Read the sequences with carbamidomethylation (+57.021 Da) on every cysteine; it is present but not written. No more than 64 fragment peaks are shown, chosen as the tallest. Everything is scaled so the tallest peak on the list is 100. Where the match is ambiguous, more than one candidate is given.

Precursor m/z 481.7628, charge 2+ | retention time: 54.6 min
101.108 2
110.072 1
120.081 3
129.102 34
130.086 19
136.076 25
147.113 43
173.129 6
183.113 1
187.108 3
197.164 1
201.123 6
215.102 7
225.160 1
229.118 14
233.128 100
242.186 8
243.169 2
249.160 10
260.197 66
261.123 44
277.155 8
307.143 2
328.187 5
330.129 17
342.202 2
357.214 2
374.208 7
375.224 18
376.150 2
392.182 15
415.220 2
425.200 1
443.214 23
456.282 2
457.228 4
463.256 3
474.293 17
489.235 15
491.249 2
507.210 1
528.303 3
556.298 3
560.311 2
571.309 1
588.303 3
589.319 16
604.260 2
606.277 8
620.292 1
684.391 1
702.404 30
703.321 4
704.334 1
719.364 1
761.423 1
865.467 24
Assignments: 233.128 is a2 | 260.197 is y2 | 261.123 is b2 | 147.113 is y1 | 129.102 is y1-H2O | 702.404 is y6 | 136.076 is imm(Y) | 865.467 is y7 | 443.214 is int LDVD | 130.086 is y1-NH3 | 375.224 is y3 | 330.129 is int DVD | 474.293 is y4 | 589.319 is y5 | 392.182 is int YLD | 489.235 is b4 | 229.118 is int LD | 249.160 is int YL-CO | 277.155 is int YL | 242.186 is y2-H2O | 374.208 is b3 | 215.102 is int DV | 201.123 is int LD-CO | 328.187 is int LDV | 187.108 is int DV-CO | 588.303 is b5 | 560.311 is a5 | 243.169 is y2-NH3 | 357.214 is y3-H2O | 101.108 is imm(K) | 491.249 is int YLDV | 456.282 is y4-H2O | 684.391 is y6-H2O | 571.309 is y5-H2O
Candidates:
1) PYLDVDLK (99%)
Mods: none; Mass error: -1.0 ppm; Matched intensity: 92%; Bonds covered: 7 of 7; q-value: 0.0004; Measured neutral mass: 961.511 Da; Peptide ends: one end was not made by the enzyme

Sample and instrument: Sample from Saccharomyces cerevisiae. Experimental condition: material: affinity-purified protein complexes from cell lysate; medium: YPD rich medium; time: grown to OD600 1.0; extract: anti-FLAG or IgG bead affinity purification, on-bead trypsin digest. Enzyme: trypsin. Fragmentation was carried out by HCD, with Q Exactive HF as the instrument.